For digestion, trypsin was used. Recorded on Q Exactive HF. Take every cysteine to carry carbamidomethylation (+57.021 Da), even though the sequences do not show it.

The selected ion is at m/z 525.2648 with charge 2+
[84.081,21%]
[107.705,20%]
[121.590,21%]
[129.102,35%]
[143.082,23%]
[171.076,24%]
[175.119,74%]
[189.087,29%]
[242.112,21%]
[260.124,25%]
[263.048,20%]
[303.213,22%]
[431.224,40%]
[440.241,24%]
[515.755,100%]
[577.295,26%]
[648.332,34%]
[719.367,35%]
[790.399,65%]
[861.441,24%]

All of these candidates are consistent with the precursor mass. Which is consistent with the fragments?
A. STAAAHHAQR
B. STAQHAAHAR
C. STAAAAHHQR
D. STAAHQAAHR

Result: C, STAAAAHHQR. b and y ions that find a matching peak: 8 for A, 6 for B, 10 for C and 7 for D.

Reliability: confident
Ion assignments: 175.119: y1 +R; 440.241: y3 +HQ; 577.295: y4 +H; 648.332: y5 +A; 719.367: y6 +A; 790.399: y7 +A; 861.441: y8 +A; 431.224: y8(2+); 189.087: b2 +ST; 260.124: b3 +A; 171.076: b2-18; 242.112: b3-18; 143.082: int AA